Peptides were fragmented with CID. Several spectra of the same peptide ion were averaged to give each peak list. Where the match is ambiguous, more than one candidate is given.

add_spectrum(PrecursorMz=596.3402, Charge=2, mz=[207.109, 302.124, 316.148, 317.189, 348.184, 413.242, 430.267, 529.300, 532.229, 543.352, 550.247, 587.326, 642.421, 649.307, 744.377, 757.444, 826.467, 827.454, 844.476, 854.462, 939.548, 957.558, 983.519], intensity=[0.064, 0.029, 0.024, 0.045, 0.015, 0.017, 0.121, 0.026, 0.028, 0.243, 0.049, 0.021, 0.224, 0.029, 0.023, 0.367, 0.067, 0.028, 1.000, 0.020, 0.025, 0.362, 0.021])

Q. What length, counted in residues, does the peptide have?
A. It contains 11 residues.

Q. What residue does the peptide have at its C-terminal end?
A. R, arginine.

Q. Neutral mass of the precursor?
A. It comes to 1190.666 Da, via (m/z − 1.00728) × 2.

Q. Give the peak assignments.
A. a2 = 207.109, internal SDV = 302.124, internal ISD = 316.148, y3 = 317.189, b3 = 348.184, y4-NH3 = 413.242, y4 = 430.267, b5-H2O = 532.229, y5 = 543.352, b5 = 550.247, prec-H2O 2+ = 587.326, y6 = 642.421, b6 = 649.307, b7-H2O = 744.377, y7 = 757.444, y8-H2O = 826.467, y8-NH3 = 827.454, y8 = 844.476, y9-H2O = 939.548, y9 = 957.558

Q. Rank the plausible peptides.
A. SFISDVILAAR
Estimated probability: 99%

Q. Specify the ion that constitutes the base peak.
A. For m/z 844.476, the assignment is y8: the last 8 residues (SDVILAAR), charge 1+.

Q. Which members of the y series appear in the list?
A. y3, y4, y5, y6, y7, y8 and y9.

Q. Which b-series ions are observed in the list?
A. b3, b5 and b6.